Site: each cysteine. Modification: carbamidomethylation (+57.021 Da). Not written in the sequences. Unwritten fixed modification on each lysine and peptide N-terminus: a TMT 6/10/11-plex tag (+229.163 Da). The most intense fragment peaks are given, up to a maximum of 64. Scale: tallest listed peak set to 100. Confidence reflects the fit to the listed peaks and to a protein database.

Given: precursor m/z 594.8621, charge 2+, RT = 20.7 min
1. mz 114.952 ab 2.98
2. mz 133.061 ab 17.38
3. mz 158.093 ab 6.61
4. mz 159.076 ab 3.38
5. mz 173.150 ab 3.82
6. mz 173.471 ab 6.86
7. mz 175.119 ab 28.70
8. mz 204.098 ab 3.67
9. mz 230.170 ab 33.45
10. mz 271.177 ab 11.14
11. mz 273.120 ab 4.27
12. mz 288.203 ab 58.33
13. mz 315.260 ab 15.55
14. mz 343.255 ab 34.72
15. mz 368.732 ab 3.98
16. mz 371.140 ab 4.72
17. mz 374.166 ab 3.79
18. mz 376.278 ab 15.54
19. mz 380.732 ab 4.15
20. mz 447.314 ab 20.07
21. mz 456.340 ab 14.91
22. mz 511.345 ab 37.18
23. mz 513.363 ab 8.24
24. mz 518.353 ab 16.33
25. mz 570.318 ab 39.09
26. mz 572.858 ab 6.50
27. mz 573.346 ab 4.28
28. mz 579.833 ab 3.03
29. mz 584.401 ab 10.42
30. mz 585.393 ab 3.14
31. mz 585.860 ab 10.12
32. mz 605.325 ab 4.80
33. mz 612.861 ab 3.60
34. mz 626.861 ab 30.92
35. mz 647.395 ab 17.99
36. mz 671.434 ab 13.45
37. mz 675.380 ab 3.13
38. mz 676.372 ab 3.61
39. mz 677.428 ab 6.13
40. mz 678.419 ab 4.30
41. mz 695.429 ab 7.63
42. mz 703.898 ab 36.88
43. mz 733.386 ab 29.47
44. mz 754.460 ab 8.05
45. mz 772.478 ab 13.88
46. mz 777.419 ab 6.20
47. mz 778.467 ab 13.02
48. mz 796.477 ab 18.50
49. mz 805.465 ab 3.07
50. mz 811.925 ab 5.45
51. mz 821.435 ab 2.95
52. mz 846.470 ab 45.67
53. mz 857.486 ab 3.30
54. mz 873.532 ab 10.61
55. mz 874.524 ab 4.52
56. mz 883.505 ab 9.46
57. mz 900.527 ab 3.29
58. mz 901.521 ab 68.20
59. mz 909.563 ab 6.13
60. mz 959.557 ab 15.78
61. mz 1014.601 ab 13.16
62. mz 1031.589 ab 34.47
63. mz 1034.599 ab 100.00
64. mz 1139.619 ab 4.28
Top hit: LLGASTELR
Posterior probability: 99%
Close rivals: none
Calculated monoisotopic mass: 1187.7077 Da; Mass error: +1.7 ppm; Intensity explained: 46%; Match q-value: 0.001; Source protein: Peptidase M43 pregnancy-associated plasma-A domain-containing protein (CHLRE_01g051300v5, A0A2K3E848); Species: Chlamydomonas reinhardtii
Assigned peaks: y1-NH3 = 158.093, internal AS = 159.076, y1 = 175.119, whole tag = 230.170, y2-NH3 = 271.177, y2 = 288.203, a1 = 315.260, b1 = 343.255, b2 = 456.340, b3 = 513.363, b4 = 584.401, precursor-H2O++ = 585.860, y5 = 605.325, b5 = 671.434, y7 = 733.386, b6-H2O = 754.460, b6 = 772.478, y8 = 846.470, a7 = 873.532, b7-H2O = 883.505, b7 = 901.521, b8 = 1014.601

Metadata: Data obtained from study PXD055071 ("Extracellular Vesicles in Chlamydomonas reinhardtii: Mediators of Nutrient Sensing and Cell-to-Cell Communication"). Sample organism: Chlamydomonas reinhardtii. The study examines extracellular vesicles released by the green microalga Chlamydomonas reinhardtii at different growth stages and under nitrogen depletion. EV proteomes were compared across logarithmic growth, nitrogen depletion and plateau (stationary) stage cultures, each in triplicate. The sample: material: extracellular vesicles from culture medium. Proteins were digested with trypsin. Instrument: Orbitrap Fusion (fragmentation by HCD).